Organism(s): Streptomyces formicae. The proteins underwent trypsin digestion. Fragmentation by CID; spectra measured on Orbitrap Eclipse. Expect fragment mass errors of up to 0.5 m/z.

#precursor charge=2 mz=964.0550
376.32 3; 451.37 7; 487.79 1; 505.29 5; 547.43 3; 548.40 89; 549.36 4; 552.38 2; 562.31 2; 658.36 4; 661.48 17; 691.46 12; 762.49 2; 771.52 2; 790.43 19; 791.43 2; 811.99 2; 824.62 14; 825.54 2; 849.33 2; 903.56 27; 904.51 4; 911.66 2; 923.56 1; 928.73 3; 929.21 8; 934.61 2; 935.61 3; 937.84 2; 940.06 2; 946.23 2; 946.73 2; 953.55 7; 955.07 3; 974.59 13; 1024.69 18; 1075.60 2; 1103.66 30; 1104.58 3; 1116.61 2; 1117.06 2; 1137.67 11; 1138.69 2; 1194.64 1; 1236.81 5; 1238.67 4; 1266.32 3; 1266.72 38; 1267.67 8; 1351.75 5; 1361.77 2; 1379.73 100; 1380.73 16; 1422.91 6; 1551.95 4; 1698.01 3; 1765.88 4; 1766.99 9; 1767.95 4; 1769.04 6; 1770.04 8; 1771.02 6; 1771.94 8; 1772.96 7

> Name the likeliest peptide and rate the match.
[+304.2071]-AEGEVLAEYLPK[+304.2071]
Confidence in the match: high, 99%
Close rivals: nothing close

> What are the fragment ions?
451.37 → y1
548.40 → y2
661.48 → y3
824.62 → y4
953.55 → y5
1024.69 → y6
1137.67 → y7
1236.81 → y8
1422.91 → y10
1551.95 → y11
376.32 → b1
505.29 → b2
562.31 → b3
691.46 → b4
790.43 → b5
903.56 → b6
974.59 → b7
1103.66 → b8
1266.72 → b9
1379.73 → b10
935.61 → y5-H2O
1361.77 → b10-H2O
762.49 → a5
1238.67 → a9
1351.75 → a10
955.07 → precursor-H2O 2+
549.36 → y2 iso1
791.43 → b5 iso1
825.54 → y4 iso1
904.51 → b6 iso1
1104.58 → b8 iso1
1138.69 → y7 iso1
1267.67 → b9 iso1
1380.73 → b10 iso1